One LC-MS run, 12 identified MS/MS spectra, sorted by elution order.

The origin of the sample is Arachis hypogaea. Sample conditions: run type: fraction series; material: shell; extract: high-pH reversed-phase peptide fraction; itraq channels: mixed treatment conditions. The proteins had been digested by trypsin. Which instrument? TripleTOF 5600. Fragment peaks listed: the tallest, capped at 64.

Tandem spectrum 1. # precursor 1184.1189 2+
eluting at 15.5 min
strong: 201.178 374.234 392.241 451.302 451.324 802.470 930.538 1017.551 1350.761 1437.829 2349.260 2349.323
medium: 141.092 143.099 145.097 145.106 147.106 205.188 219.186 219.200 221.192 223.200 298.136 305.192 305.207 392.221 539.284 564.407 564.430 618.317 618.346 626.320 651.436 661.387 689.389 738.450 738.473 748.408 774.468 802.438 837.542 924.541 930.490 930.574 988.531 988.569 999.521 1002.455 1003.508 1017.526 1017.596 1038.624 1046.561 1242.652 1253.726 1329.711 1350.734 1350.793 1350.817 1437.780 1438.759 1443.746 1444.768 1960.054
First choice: (itraq8)-SPEALQSPQSNSVSSLK(itraq8)
Confidence: 99%
Explained intensity: 44%
Bond coverage: 15 of 16
Source protein: Stem-specific protein (Ahy_B09g100169, A0A444XX06)
Protein positions: 12-28
Stretches of unproven order: P2-E3
Peak identities:
| m/z | ion |
|---|---|
| 392.241 | b1 |
| 451.324 | y1 |
| 539.284 | int(PEALQ) |
| 564.407 | y2 |
| 618.346 | b3 |
| 626.320 | int(PEALQS) |
| 651.436 | y3 |
| 661.387 | a4 |
| 689.389 | b4 |
| 738.473 | y4 |
| 774.468 | a5 |
| 802.470 | b5 |
| 837.542 | y5 |
| 930.538 | b6 |
| 988.531 | y16++ |
| 1017.551 | b7 |
| 1038.624 | y7 |
| 1242.652 | b9 |
| 1253.726 | y9 |
| 1329.711 | b10 |
| 1350.761 | y10 |
| 1437.780 | y11 |
| 1443.746 | b11 |

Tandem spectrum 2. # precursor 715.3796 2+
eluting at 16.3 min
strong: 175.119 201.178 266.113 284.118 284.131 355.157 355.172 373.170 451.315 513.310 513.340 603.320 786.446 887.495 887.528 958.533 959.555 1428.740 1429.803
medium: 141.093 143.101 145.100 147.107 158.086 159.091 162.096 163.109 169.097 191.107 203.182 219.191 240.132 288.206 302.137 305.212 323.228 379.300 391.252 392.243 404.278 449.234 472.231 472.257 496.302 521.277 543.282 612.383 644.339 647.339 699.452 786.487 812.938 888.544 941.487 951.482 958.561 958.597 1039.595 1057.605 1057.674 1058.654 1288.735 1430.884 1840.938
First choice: (ac)-ASTAVATSSVPAAVR
Confidence: 99%
Explained intensity: 32%
Bond coverage: 8 of 14
Stretches of unproven order: A1-T3, P11-V14
Peak identities:
| m/z | ion |
|---|---|
| 175.119 | y1 |
| 302.137 | b3 |
| 355.157 | b4-H2O |
| 373.170 | b4 |
| 472.231 | b5 |
| 513.310 | y5 |
| 543.282 | b6 |
| 612.383 | y6 |
| 786.446 | y8 |
| 887.495 | y9 |
| 941.487 | y10-NH3 |
| 958.533 | y10 |
| 1039.595 | y11-H2O |
| 1057.605 | y11 |

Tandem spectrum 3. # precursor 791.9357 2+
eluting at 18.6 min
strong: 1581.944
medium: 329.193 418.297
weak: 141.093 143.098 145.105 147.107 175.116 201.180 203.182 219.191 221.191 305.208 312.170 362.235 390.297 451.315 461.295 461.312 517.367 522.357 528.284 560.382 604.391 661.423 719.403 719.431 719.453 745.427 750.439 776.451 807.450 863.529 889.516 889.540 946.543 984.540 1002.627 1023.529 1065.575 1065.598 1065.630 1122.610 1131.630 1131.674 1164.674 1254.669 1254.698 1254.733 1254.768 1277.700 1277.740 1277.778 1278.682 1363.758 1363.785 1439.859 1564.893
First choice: (itraq8)-GVVTDIIHDPGR
Confidence: 99%
Explained intensity: 20%
Bond coverage: 9 of 11
Stretches of unproven order: H8-D9, P10-G11
Peak identities:
| m/z | ion |
|---|---|
| 175.116 | y1 |
| 312.170 | y3-NH3 |
| 329.193 | y3 |
| 362.235 | b1 |
| 461.295 | b2 |
| 560.382 | b3 |
| 661.423 | b4 |
| 776.451 | b5 |
| 807.450 | y7 |
| 889.540 | b6 |
| 1002.627 | b7 |
| 1023.529 | y9 |
| 1122.610 | y10 |
| 1254.698 | b9 |

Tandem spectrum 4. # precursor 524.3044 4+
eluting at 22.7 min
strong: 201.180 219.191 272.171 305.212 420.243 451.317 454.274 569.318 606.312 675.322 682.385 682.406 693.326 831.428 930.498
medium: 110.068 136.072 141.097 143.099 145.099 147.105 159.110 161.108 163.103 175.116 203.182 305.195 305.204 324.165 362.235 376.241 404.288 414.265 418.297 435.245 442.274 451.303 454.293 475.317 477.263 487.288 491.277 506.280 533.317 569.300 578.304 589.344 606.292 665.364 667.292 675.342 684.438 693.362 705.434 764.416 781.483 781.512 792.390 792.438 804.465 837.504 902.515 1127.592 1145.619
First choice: (itraq8)-HFQNVAGSLLGTNK(itraq8)
Confidence: 90%
Explained intensity: 16%
Bond coverage: 6 of 13
Stretches of unproven order: Q3-N4, A6-S8, L9-N13
Peak identities:
| m/z | ion |
|---|---|
| 305.212 | cleaved tag |
| 442.274 | b1 |
| 451.317 | y1 |
| 589.344 | b2 |
| 831.428 | b4 |
| 902.515 | a5 |
| 930.498 | b5 |
| 1127.592 | b8-H2O |
| 1145.619 | b8 |

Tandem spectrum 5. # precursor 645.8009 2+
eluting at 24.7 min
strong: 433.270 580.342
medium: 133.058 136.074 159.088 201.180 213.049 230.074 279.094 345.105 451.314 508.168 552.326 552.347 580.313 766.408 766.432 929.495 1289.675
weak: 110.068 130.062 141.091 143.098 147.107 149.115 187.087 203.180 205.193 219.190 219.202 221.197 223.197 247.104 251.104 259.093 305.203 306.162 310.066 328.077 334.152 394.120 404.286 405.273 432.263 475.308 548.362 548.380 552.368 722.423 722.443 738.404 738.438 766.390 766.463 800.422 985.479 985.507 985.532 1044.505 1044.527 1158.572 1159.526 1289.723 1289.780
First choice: (itraq8)-QFWYDNN
Confidence: 99%
Explained intensity: 47%
Bond coverage: 6 of 6
Stretches of unproven order: none
Peak identities:
| m/z | ion |
|---|---|
| 133.058 | y1 |
| 136.074 | immonium Y |
| 230.074 | y2-NH3 |
| 247.104 | y2 |
| 306.162 | int(FW-CO) |
| 334.152 | int(FW) |
| 345.105 | y3-NH3 |
| 405.273 | a1 |
| 433.270 | b1 |
| 508.168 | y4-NH3 |
| 552.347 | a2 |
| 580.342 | b2 |
| 738.438 | a3 |
| 766.408 | b3 |
| 929.495 | b4 |
| 1044.505 | b5 |
| 1158.572 | b6 |

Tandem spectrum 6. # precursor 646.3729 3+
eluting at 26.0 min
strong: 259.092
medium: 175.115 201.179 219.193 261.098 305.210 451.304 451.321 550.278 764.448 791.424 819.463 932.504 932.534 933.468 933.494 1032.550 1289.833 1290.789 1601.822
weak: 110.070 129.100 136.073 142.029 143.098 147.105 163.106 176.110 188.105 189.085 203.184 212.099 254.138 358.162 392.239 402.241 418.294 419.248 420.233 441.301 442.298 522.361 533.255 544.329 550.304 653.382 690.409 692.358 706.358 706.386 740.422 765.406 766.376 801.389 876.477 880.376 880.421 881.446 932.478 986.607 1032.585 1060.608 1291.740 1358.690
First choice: (itraq8)-GESAGLLQLPTDK(itraq8)
Confidence: 90%
Explained intensity: 13%
Bond coverage: 6 of 12
Source protein: L-ascorbate peroxidase (Ahy_A03g016422, A0A445A8F3)
Protein positions: 195-207
Stretches of unproven order: G1-G5, P10-D12
Peak identities:
| m/z | ion |
|---|---|
| 451.321 | y1 |
| 550.304 | a3 |
| 706.358 | b5 |
| 764.448 | y4 |
| 819.463 | b6 |
| 932.534 | b7 |
| 1060.608 | b8 |

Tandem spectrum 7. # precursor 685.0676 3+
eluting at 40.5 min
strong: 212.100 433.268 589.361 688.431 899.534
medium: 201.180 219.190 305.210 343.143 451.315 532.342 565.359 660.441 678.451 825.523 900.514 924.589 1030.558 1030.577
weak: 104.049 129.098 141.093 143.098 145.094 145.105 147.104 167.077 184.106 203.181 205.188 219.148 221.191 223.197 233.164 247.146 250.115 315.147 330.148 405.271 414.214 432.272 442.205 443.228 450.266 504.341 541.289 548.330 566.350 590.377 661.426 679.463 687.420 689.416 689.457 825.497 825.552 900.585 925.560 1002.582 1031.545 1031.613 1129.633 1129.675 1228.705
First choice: (itraq8)-QVGVPNMVVFLNK(itraq8)
Confidence: 99%
Explained intensity: 59%
Bond coverage: 11 of 12
Stretches of unproven order: P5-N6
Peak identities:
| m/z | ion |
|---|---|
| 219.148 | int(VF-CO) |
| 247.146 | int(VF) |
| 343.143 | int(PNM) |
| 405.271 | a1 |
| 433.268 | b1 |
| 451.315 | y1 |
| 504.341 | a2 |
| 532.342 | b2 |
| 548.330 | y2-NH3 |
| 565.359 | y2 |
| 589.361 | b3 |
| 661.426 | y3-NH3 |
| 678.451 | y3 |
| 688.431 | b4 |
| 825.523 | y4 |
| 899.534 | b6 |
| 924.589 | y5 |
| 1030.558 | b7 |
| 1129.633 | b8 |
| 1228.705 | b9 |

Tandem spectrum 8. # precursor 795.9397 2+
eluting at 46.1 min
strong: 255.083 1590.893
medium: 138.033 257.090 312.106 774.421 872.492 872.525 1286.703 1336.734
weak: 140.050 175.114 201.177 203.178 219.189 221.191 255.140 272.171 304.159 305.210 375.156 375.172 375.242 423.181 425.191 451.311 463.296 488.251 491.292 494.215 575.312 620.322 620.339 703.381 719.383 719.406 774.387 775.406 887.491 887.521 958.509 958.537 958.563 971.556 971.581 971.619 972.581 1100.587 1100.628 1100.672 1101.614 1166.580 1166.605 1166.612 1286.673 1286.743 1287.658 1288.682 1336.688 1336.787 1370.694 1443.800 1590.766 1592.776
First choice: (itraq8)-WEVPYNLLPR
Confidence: 90%
Explained intensity: 30%
Bond coverage: 4 of 9
Stretches of unproven order: P4-L8, P9-R10
Peak identities:
| m/z | ion |
|---|---|
| 272.171 | y2 |
| 463.296 | a1 |
| 491.292 | b1 |
| 620.339 | b2 |
| 719.406 | b3 |
| 872.492 | y7 |
| 971.556 | y8 |
| 1100.628 | y9 |
| 1590.893 | p |

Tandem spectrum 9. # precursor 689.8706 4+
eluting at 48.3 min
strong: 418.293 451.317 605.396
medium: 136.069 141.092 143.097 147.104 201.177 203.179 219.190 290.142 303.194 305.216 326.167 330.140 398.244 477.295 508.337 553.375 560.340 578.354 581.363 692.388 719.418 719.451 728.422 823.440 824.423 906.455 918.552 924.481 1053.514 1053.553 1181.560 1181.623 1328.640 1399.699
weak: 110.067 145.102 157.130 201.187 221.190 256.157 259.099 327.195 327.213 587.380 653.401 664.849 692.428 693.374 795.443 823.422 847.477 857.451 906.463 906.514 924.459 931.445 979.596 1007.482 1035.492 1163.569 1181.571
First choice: (itraq8)-TATNMTEQFAALAAIAQNPGK(itraq8)
Confidence: 99%
Explained intensity: 40%
Bond coverage: 12 of 20
Source protein: Puromycin-sensitive aminopeptidase (Ahy_B03g064170, A0A444ZZ57)
Protein positions: 920-940
Stretches of unproven order: T1-A2, A11-N18
Peak identities:
| m/z | ion |
|---|---|
| 303.194 | y3++ |
| 451.317 | y1 |
| 477.295 | b2 |
| 508.337 | y2 |
| 560.340 | b3-H2O |
| 578.354 | b3 |
| 587.380 | y3-H2O |
| 605.396 | y3 |
| 692.388 | b4 |
| 823.422 | b5 |
| 906.463 | b6-H2O |
| 924.481 | b6 |
| 1035.492 | b7-H2O |
| 1053.514 | b7 |
| 1163.569 | b8-H2O |
| 1181.571 | b8 |
| 1328.640 | b9 |
| 1399.699 | b10 |

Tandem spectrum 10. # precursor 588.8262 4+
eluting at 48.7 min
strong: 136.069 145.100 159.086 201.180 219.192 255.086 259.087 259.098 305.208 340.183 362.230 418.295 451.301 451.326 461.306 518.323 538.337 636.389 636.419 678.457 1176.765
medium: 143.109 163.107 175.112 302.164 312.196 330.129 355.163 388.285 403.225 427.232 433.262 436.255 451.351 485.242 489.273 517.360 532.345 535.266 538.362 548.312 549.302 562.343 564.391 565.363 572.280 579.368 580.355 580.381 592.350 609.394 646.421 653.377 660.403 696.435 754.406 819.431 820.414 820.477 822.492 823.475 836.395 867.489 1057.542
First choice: (itraq8)-GVGWDVSAIGNAVWGGAK(itraq8)
Confidence: 90%
Explained intensity: 18%
Bond coverage: 8 of 17
Stretches of unproven order: W4-D5, V6-V13, G16-A17
Peak identities:
| m/z | ion |
|---|---|
| 362.230 | b1 |
| 403.225 | y5-NH3++ |
| 451.326 | y1 |
| 461.306 | b2 |
| 518.323 | b3 |
| 562.343 | y3-NH3 |
| 579.368 | y3 |
| 636.389 | y4 |
| 819.431 | b5 |
| 822.492 | y5 |

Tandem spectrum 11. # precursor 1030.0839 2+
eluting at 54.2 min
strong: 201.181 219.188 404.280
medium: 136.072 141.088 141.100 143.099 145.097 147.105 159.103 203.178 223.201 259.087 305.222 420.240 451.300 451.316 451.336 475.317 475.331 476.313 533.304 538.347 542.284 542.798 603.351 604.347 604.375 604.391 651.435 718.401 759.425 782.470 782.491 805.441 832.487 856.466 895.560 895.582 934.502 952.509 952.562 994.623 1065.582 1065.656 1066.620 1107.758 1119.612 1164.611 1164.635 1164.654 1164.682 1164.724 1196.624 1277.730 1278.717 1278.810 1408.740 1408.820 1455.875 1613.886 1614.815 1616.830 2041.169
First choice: (itraq8)-VAENSFIVIMLSK(itraq8)
Confidence: 99%
Explained intensity: 35%
Bond coverage: 11 of 12
Stretches of unproven order: E3-N4
Peak identities:
| m/z | ion |
|---|---|
| 404.280 | b1 |
| 451.316 | y1 |
| 475.317 | b2 |
| 538.347 | y2 |
| 651.435 | y3 |
| 718.401 | b4 |
| 782.470 | y4 |
| 805.441 | b5 |
| 895.560 | y5 |
| 934.502 | b6-H2O |
| 952.509 | b6 |
| 994.623 | y6 |
| 1065.582 | b7 |
| 1164.654 | b8 |
| 1277.730 | b9 |

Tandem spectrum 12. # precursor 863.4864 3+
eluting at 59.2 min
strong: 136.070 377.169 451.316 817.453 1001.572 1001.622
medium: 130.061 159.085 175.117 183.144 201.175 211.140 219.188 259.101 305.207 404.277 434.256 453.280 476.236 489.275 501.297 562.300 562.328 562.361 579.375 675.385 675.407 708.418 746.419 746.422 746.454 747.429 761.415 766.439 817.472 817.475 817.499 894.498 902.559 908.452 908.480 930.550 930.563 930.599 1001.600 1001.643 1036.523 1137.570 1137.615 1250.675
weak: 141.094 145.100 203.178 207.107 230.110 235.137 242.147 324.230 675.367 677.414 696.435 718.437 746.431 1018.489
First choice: (itraq8)-EQLAAIAPILEQLWEQK(itraq8)
Confidence: 99%
Explained intensity: 21%
Bond coverage: 10 of 16
Source protein: 65-kDa microtubule-associated protein (Ahy_B07g088720, A0A444YF82)
Protein positions: 102-118
Stretches of unproven order: Q2-L3, P8-L13
Peak identities:
| m/z | ion |
|---|---|
| 434.256 | b1 |
| 451.316 | y1 |
| 562.361 | y2-NH3 |
| 579.375 | y2 |
| 675.407 | b3 |
| 708.418 | y3 |
| 718.437 | a4 |
| 746.431 | b4 |
| 817.472 | b5 |
| 894.498 | y4 |
| 902.559 | a6 |
| 930.550 | b6 |
| 1001.600 | b7 |